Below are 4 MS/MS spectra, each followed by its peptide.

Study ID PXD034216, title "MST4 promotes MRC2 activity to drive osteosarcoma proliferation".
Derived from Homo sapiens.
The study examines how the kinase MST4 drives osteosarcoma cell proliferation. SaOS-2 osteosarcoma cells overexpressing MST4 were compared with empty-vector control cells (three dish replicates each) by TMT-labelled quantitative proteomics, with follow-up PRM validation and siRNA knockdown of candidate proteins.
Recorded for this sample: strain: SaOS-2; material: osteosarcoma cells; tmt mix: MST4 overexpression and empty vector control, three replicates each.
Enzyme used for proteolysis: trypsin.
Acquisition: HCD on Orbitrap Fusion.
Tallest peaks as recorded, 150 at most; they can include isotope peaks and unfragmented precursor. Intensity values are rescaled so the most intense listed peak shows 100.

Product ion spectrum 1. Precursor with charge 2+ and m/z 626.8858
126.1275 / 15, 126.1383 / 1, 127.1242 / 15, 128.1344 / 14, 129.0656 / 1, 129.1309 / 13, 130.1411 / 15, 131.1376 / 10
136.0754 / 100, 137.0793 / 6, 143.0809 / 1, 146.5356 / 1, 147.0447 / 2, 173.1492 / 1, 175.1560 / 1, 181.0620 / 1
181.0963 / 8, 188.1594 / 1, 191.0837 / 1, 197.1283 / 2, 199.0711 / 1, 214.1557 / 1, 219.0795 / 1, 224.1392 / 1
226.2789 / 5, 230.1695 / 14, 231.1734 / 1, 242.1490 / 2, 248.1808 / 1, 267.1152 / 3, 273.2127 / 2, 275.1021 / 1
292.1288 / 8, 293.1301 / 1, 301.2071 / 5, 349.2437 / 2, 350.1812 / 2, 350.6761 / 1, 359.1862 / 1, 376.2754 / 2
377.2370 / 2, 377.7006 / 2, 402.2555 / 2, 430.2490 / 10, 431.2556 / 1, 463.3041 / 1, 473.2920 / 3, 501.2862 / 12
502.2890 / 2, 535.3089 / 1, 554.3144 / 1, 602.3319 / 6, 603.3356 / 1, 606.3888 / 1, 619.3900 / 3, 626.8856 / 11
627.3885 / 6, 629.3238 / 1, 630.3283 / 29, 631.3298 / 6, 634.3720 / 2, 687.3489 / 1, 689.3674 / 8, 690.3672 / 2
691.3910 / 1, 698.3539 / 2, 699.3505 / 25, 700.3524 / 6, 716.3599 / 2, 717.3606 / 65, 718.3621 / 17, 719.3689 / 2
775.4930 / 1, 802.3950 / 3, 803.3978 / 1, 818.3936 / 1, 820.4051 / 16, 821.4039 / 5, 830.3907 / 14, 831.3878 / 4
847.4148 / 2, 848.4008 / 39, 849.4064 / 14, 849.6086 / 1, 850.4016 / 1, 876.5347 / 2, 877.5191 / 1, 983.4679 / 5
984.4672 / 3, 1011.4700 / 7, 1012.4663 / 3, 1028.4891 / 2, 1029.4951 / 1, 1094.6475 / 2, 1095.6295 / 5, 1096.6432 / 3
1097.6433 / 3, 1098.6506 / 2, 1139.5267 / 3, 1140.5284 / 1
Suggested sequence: (tmt)-FTGVGVSK(tmt) (0.90)
Calculated mass: 1251.7593 Da
Intensity explained: 22%
Protein match: Serine/threonine-protein kinase tousled-like 2 (TLK2, Q86UE8)
Interpreted peaks:
reporter 126.1275
reporter 127.1242
reporter 128.1344
reporter 129.1309
reporter 130.1411
reporter 131.1376
cleaved tag 230.1695
cleaved tag isotope 231.1734
a1 349.2437
y1 376.2754
b1 377.2370
y7-NH3++ 430.2490
y2 463.3041
b3 535.3089
y4 619.3900
p++ 626.8856
p++ isotope 627.3885
b4 634.3720
b5 691.3910
y6 775.4930
y7 876.5347

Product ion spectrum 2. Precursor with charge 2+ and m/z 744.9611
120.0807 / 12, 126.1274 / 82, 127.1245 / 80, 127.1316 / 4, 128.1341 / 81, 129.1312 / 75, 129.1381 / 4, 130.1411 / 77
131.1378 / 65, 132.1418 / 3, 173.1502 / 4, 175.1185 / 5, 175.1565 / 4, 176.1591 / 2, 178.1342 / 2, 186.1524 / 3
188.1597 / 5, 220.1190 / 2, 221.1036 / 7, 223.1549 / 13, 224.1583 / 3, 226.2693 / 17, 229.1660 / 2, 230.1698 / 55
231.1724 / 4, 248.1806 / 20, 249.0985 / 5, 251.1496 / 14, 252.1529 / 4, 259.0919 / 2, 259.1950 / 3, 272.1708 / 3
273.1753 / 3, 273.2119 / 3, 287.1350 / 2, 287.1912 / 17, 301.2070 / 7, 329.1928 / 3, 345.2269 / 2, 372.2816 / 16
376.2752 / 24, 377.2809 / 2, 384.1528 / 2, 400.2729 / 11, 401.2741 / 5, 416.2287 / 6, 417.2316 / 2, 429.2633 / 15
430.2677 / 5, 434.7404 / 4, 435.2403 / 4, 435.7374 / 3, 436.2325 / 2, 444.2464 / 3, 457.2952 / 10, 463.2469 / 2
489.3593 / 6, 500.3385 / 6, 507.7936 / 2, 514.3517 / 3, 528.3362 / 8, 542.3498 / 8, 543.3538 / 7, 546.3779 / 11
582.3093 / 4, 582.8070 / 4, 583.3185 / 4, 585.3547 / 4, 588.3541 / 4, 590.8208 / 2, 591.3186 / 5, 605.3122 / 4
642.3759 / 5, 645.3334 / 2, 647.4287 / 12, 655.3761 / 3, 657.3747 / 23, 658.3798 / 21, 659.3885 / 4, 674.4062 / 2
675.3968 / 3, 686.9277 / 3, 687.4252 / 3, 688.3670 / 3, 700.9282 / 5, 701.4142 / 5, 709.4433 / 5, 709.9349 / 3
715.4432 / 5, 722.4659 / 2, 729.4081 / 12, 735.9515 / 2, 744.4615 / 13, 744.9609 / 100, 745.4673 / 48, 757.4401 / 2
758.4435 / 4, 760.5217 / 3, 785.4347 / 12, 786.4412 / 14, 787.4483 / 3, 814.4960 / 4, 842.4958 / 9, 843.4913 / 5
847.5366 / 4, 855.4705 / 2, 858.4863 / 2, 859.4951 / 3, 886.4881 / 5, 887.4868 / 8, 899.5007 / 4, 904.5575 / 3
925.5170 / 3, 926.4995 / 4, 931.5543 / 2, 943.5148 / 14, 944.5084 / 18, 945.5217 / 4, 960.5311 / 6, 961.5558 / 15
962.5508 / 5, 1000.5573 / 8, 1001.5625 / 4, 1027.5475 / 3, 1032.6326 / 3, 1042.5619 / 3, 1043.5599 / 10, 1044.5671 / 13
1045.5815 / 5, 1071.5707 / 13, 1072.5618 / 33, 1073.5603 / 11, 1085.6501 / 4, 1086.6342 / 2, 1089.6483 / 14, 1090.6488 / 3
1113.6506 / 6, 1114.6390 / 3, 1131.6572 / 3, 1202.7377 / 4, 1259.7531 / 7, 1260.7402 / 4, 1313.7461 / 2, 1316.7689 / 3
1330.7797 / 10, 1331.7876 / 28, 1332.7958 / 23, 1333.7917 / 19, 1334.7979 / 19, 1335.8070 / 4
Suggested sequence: (tmt)-GIGAGGSITGLK(tmt) (0.99)
Calculated mass: 1487.9077 Da
Intensity explained: 57%
Protein match: DNA damage-binding protein 2 (DDB2, Q92466)
Interpreted peaks:
reporter 126.1274
reporter 127.1245
reporter 127.1316
reporter 128.1341
reporter 129.1312
reporter 129.1381
reporter 130.1411
reporter 131.1378
reporter isotope 132.1418
cleaved tag 230.1698
cleaved tag isotope 231.1724
a1 259.1950
b1 287.1912
a2 372.2816
y1 376.2752
y1 isotope 377.2809
b2 400.2729
b2 isotope 401.2741
b3 457.2952
y2 489.3593
a4 500.3385
b4 528.3362
y3 546.3779
b5 585.3547
b6 642.3759
y4 647.4287
a7 701.4142
b7 729.4081
p-H2O++ 735.9515
p++ 744.9609
p++ isotope 745.4673
y5 760.5217
a8 814.4960
b8 842.4958
y6 847.5366
y7 904.5575
b9-H2O 925.5170
b10 1000.5573
b10 isotope 1001.5625
y9 1032.6326
a11 1085.6501
y10 1089.6483
y10 isotope 1090.6488
b11 1113.6506
y11 1202.7377

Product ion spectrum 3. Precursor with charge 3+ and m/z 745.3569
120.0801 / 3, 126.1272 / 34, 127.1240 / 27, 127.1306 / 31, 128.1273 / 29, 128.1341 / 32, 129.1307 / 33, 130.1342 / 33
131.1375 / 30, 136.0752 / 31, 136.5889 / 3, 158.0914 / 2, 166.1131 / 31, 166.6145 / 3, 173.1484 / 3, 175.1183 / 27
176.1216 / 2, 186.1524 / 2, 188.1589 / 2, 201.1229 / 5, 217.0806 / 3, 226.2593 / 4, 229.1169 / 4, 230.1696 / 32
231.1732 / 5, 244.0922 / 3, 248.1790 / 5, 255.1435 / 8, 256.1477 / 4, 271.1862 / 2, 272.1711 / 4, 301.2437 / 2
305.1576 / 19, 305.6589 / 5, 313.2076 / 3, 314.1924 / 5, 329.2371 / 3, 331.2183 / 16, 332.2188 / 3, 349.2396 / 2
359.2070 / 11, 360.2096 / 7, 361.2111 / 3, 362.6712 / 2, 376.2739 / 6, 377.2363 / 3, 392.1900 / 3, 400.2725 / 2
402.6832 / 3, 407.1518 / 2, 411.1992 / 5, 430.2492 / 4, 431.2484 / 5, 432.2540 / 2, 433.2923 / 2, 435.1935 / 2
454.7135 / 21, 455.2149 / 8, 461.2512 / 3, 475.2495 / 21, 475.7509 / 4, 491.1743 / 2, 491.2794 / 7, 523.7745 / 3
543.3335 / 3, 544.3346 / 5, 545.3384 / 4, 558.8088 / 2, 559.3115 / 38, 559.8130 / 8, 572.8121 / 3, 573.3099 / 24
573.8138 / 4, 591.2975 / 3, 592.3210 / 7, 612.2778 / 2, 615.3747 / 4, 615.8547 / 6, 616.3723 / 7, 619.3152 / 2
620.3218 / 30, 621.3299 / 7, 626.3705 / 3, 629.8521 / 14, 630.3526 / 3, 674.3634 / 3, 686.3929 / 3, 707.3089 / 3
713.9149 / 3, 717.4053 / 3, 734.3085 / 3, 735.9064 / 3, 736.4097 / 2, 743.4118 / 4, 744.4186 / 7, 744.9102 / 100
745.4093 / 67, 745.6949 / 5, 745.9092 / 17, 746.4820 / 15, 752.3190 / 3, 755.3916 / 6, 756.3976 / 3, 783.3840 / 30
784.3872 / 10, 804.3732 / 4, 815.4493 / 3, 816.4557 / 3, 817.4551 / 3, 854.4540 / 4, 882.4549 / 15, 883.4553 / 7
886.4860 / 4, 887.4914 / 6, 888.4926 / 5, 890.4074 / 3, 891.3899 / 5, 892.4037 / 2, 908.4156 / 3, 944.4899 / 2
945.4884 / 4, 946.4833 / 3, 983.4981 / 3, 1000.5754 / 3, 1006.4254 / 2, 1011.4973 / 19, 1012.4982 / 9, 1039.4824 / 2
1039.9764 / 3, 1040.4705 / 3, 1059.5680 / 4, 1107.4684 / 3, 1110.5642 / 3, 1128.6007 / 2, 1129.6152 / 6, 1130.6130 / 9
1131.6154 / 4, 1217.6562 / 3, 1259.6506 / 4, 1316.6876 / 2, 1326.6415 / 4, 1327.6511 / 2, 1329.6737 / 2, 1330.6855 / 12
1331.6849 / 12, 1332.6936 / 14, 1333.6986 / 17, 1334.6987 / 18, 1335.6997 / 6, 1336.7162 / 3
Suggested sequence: (tmt)-FNEYVEVTDSPDYDRR (0.99)
Calculated mass: 2233.0490 Da
Intensity explained: 51%
Protein match: Phosphatase and actin regulator 2 (PHACTR2, O75167)
Interpreted peaks:
immonium F 120.0801
reporter 126.1272
reporter 127.1240
reporter 127.1306
reporter 128.1273
reporter 128.1341
reporter 129.1307
reporter 130.1342
reporter 131.1375
immonium Y 136.0752
y1-NH3 158.0914
y2++ 166.1131
y2++ isotope 166.6145
y1 175.1183
y1 isotope 176.1216
int VT 201.1229
int TD 217.0806
int VE 229.1169
cleaved tag 230.1696
cleaved tag isotope 231.1732
int NE 244.0922
y4++ 305.1576
y4++ isotope 305.6589
y2-H2O 313.2076
y2-NH3 314.1924
y2 331.2183
y2 isotope 332.2188
a1 349.2396
y5++ 362.6712
b1 377.2363
y6-NH3++ 402.6832
int NEY 407.1518
y6++ 411.1992
int YDR 435.1935
y7++ 454.7135
y7++ isotope 455.2149
int PDYD 491.1743
b2 491.2794
y4-H2O 591.2975
a3 592.3210
y10++ 612.2778
b3 620.3218
b3 isotope 621.3299
y5-NH3 707.3089
a4 755.3916
a4 isotope 756.3976
b4 783.3840
b4 isotope 784.3872
a5 854.4540
b5 882.4549
b5 isotope 883.4553
y7-H2O 890.4074
y7-NH3 891.3899
y7 908.4156
a6 983.4981
y8-NH3 1006.4254
b6 1011.4973
b6 isotope 1012.4982
y9-NH3 1107.4684
b7 1110.5642
b9 1326.6415
b9 isotope 1327.6511

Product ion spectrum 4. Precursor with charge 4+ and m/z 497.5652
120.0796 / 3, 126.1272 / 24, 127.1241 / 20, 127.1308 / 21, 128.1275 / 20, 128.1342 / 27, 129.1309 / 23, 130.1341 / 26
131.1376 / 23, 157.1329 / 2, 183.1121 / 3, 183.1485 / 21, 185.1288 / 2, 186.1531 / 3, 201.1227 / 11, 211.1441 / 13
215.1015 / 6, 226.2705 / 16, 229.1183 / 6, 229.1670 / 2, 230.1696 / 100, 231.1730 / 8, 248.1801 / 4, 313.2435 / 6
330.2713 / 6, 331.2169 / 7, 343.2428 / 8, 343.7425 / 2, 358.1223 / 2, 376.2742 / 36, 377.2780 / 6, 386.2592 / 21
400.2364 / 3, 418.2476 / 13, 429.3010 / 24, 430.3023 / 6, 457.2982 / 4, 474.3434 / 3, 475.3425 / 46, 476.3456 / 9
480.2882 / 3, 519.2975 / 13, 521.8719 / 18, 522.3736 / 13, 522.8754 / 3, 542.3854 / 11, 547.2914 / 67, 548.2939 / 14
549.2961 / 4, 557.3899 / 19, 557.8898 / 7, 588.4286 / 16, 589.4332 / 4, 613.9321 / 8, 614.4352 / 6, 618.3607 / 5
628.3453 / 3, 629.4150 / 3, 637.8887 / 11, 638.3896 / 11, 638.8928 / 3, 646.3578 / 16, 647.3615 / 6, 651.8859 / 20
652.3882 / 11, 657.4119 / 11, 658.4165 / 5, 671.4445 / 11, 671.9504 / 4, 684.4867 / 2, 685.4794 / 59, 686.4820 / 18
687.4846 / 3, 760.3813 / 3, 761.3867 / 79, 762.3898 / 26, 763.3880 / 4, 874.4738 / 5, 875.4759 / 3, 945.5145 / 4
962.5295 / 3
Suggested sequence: (tmt)-TSEVDLAK(tmt)PLVK(tmt) (0.99)
Calculated mass: 1986.2334 Da
Intensity explained: 90%
Protein match: Programmed cell death 6-interacting protein (PDCD6IP, Q8WUM4)
Interpreted peaks:
reporter 126.1272
reporter 127.1241
reporter 127.1308
reporter 128.1275
reporter 128.1342
reporter 129.1309
reporter 130.1341
reporter 131.1376
int LA-CO 157.1329
int PL-CO 183.1485
int LA 185.1288
int EV-CO 201.1227
int PL 211.1441
int VD 215.1015
int EV 229.1183
cleaved tag 230.1696
cleaved tag isotope 231.1730
b1 331.2169
y4++ 343.2428
y4++ isotope 343.7425
y1 376.2742
y1 isotope 377.2780
b2-H2O 400.2364
b2 418.2476
int AK(tmt) 429.3010
int AK(tmt) isotope 430.3023
y2 475.3425
y2 isotope 476.3456
a3 519.2975
y5++ 521.8719
y5++ isotope 522.3736
y5++ 2nd isotope 522.8754
int LAK(tmt) 542.3854
b3 547.2914
b3 isotope 548.2939
b3 2nd isotope 549.2961
y6++ 557.3899
y6++ isotope 557.8898
y3 588.4286
y3 isotope 589.4332
y7++ 613.9321
y7++ isotope 614.4352
a4 618.3607
b4-H2O 628.3453
b4 646.3578
b4 isotope 647.3615
b8++ 651.8859
b8++ isotope 652.3882
int DLAK(tmt) 657.4119
int DLAK(tmt) isotope 658.4165
y8++ 671.4445
y8++ isotope 671.9504
y4 685.4794
y4 isotope 686.4820
y4 2nd isotope 687.4846
b5 761.3867
b5 isotope 762.3898
b5 2nd isotope 763.3880
b6 874.4738
b6 isotope 875.4759
b7 945.5145